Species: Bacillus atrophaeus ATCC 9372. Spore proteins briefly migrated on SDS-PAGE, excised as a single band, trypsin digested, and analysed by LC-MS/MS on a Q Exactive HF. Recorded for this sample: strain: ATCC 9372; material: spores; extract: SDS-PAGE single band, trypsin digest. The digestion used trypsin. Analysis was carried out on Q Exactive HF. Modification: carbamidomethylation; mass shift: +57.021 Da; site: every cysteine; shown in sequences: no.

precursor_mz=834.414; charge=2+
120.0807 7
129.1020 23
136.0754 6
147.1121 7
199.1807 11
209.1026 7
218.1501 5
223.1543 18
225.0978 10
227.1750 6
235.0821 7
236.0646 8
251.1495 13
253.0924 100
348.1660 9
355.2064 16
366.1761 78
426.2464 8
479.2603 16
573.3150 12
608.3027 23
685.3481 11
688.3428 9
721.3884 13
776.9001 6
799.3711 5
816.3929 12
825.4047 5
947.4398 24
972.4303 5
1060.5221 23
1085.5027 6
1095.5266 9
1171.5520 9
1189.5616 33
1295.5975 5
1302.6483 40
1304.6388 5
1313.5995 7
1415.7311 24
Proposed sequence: DHLLELMQDFAHAK
Reliability: 99%
Molecular formula: C74H114N20O22S | Protein match: Stage IV sporulation protein A (BATR1942_09270, A0ABM5LYL6) | Taxon: Bacillus atrophaeus | Order taken from the database: none
Fragment annotation:
* 147.11 = y1
* 218.15 = y2
* 355.21 = y3
* 426.25 = y4
* 573.32 = y5
* 688.34 = y6
* 816.39 = y7
* 947.44 = y8
* 1060.52 = y9
* 1189.56 = y10
* 1302.65 = y11
* 1415.73 = y12
* 776.90 = y13²⁺
* 253.09 = b2
* 366.18 = b3
* 479.26 = b4
* 608.30 = b5
* 721.39 = b6
* 1095.53 = b9
* 1313.60 = b11
* 129.10 = y1-H2O
* 799.37 = y7-NH3
* 1171.55 = y10-H2O
* 235.08 = b2-H2O
* 348.17 = b3-H2O
* 1295.60 = b11-H2O
* 225.10 = a2
* 825.40 = precursor-H2O²⁺
* 199.18 = int(LL-CO)
* 209.10 = int(AH)
* 223.15 = int(HL-CO)
* 227.18 = int(LL)
* 251.15 = int(HL)
* 120.08 = imm. F